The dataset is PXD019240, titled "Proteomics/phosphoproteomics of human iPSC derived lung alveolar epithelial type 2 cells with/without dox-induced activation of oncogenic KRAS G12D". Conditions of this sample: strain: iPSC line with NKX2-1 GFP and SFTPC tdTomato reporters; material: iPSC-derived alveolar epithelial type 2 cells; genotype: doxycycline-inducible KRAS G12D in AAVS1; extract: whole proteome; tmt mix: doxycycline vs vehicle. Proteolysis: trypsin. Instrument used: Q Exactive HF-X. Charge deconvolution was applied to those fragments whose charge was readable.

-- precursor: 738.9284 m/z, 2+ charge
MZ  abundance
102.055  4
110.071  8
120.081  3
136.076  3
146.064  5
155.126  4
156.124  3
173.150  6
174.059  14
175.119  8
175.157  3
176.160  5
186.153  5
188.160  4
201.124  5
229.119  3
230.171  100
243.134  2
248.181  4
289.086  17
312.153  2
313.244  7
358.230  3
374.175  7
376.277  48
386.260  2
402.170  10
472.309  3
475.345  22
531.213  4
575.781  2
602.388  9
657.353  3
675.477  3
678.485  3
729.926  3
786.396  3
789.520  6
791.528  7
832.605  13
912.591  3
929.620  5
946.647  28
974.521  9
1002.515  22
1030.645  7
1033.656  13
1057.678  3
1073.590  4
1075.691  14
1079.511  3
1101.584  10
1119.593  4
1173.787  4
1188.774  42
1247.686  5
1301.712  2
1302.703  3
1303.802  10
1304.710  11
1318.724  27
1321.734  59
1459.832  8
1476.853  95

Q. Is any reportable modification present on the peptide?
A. Yes, specifically acetylation on the N-terminus, a TMT 6/10/11-plex tag on K6 and a TMT 6/10/11-plex tag on K8.

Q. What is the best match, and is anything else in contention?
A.
1. [Acetyl]-MDLENK[TMT6plex]VK[TMT6plex] (confidence 99%)

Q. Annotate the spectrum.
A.
102.055  imm E
146.064  a1
174.059  b1
230.171  cleaved tag
289.086  b2
374.175  a3
376.277  y1
402.170  b3
475.345  y2
531.213  b4
729.926  p-H2O 2+
832.605  y3
929.620  y4-NH3
946.647  y4
974.521  a6
1002.515  b6
1057.678  y5-H2O
1073.590  a7
1075.691  y5
1101.584  b7
1188.774  y6
1303.802  y7
1476.853  p

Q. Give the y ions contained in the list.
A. y1, y2, y3, y4, y5, y6 and y7.